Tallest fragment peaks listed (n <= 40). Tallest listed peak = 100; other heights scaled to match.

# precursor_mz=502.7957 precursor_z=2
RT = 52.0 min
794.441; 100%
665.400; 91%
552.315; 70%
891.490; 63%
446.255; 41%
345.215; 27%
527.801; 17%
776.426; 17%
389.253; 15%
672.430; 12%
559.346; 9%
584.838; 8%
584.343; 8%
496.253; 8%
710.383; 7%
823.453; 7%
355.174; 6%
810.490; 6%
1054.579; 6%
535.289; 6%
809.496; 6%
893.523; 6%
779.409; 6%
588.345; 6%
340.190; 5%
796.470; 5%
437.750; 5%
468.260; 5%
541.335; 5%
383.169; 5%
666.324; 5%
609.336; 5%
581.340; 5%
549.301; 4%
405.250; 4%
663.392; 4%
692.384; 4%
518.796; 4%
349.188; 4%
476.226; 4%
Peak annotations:
ion	m/z
b3	340.190
y3	389.253
y7^2+	446.255
y4-NH3	535.289
y4	552.315
y5	665.400
y6-H2O	776.426
y6	794.441
y7	891.490
Likeliest peptide: IPEIYLTR
Est. probability: 50%
Not ruled out: LPEIYLTR (50%)
Mass alone cannot separate the I and L versions.

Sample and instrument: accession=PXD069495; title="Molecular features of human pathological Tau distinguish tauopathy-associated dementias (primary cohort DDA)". In terms of species, the sample is from Homo sapiens. Sample conditions: material: cerebral cortex; clinical group: Alzheimer disease; extract: sarkosyl-insoluble fraction. Digestion: trypsin. Analysis was carried out on timsTOF Pro.